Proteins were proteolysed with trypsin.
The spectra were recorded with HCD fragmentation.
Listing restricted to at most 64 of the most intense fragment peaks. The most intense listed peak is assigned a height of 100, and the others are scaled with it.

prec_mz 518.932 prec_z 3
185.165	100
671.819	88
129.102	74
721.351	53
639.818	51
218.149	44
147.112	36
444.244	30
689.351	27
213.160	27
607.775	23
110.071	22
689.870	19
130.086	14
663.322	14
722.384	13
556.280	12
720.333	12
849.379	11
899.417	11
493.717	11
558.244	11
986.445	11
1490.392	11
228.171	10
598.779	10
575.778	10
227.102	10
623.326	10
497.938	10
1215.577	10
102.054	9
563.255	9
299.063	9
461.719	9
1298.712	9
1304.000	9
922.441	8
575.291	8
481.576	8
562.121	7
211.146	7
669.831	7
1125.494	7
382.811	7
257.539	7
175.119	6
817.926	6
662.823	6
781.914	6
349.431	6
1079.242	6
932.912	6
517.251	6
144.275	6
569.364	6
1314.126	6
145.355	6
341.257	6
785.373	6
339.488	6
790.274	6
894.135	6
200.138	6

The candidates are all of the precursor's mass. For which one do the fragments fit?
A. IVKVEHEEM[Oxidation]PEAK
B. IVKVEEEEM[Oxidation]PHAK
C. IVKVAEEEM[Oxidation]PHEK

Final answer: A, IVKVEHEEM[Oxidation]PEAK. A count of matched b and y ions gives 14 for A, 10 for B and 7 for C.

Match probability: 99%
Fragment assignments: 147.112 y1 +K; 218.149 y2 +A; 444.244 y4 +PE; 720.333 y6 +EM[Oxidation]; 849.379 y7 +E; 493.717 y8(2+) +H; 558.244 y9(2+) +E; 607.775 y10(2+) +V; 671.819 y11(2+) +K; 721.351 y12(2+) +V; 213.160 b2 +IV; 341.257 b3 +K; 569.364 b5 +VE; 556.280 b9(2+); 129.102 y1-H2O; 130.086 y1-NH3; 200.138 y2-H2O; 785.373 y7-CH4SO; 461.719 y8-CH4SO(2+); 639.818 y11-CH4SO(2+); 662.823 y11-H2O(2+); 689.351 y12-CH4SO(2+); 185.165 a2; 227.102 internal-PE; 228.171 internal-VK; 102.054 imm. E; 110.071 imm. H